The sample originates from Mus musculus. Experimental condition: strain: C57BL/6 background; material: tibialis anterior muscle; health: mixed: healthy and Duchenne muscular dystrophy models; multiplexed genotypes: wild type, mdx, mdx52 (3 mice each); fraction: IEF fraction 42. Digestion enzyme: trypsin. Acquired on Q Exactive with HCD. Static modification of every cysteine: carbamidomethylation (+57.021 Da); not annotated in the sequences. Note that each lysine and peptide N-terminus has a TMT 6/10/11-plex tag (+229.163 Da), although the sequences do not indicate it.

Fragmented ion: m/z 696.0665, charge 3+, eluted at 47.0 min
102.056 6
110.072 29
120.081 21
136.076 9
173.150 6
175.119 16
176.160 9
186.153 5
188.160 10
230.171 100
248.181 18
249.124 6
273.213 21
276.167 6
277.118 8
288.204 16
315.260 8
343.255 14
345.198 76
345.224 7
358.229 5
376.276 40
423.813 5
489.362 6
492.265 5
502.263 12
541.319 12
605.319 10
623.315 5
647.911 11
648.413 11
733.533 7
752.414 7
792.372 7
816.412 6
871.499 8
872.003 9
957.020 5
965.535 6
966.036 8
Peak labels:
102.056 → imm E
120.081 → imm F
230.171 → tag ion
345.198 → b(1)
376.276 → y(1)
423.813 → y(3)++
492.265 → b(2)
647.911 → y(7)++
648.413 → y(7)++ iso1
733.533 → y(2)
792.372 → b(5)
871.499 → y(11)++
872.003 → y(11)++ iso1
Top candidate: N[Deamidated]FANDATFEIKK (almost certain)
PTMs: deamidation on N1
Elemental formula: C87[13C]12H155N18[15N]3O27
Calculated monoisotopic mass: 2085.1715 Da
Precursor mass error: +3.0 ppm
Matched intensity: 53%
Backbone bonds with an ion: 6 of 11
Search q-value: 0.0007
Protein: Pyruvate dehydrogenase E1 component subunit alpha, somatic form, mitochondrial (Pdha1, P35486)
Protein positions: 29-40
Organism: Mus musculus
Order not fixed by the main ion series: A3-D5, A6-E9